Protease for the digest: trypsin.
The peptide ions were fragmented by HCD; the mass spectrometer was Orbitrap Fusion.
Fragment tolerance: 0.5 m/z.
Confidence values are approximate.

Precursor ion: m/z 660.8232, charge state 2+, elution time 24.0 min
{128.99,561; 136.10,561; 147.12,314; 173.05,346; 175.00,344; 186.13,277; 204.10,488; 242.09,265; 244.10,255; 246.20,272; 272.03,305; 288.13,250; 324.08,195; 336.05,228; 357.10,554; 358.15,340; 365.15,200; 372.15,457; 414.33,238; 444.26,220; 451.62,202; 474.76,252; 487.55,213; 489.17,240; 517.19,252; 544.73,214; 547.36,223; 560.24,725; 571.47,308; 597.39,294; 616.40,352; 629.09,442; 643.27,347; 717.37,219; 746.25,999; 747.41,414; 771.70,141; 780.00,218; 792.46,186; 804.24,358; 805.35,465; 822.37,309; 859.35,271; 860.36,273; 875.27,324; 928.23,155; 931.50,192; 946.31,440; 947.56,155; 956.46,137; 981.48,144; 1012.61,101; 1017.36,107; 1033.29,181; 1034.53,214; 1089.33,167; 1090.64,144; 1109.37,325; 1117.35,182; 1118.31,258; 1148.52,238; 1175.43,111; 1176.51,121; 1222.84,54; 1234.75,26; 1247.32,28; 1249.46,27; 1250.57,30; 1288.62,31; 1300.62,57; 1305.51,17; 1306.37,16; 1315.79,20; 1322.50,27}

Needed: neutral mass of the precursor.
A neutral mass of 1319.632 Da follows from (m/z − 1.00728) × 2.

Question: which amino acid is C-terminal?
R, that is, arginine.

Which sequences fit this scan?
  ATDSSLSAVDQAR (prob. 0.98)

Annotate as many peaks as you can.
746.25 y7+ | 357.10 b4-H2O+ or y3-NH3+ | 946.31 y9+ | 747.41 y7+ 13C | 173.05 b2+ | 175.00 y1+ | 246.20 y2+ | 859.35 y8+ | 517.19 y10++ | 288.13 b3+ | 489.17 y4+ | 1148.52 y11+ | 444.26 b5-H2O+ | 1033.29 y10+ | 947.56 b10+ | 1249.46 y12+

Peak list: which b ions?
b2, b3 and b10.

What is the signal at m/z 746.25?
m/z 746.25 is assigned as y7+, that is, the last 7 residues (SAVDQAR), charge 1+.

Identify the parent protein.
HBS1-like protein (hbs1l.L, Q6GNS6), residues 70 to 82.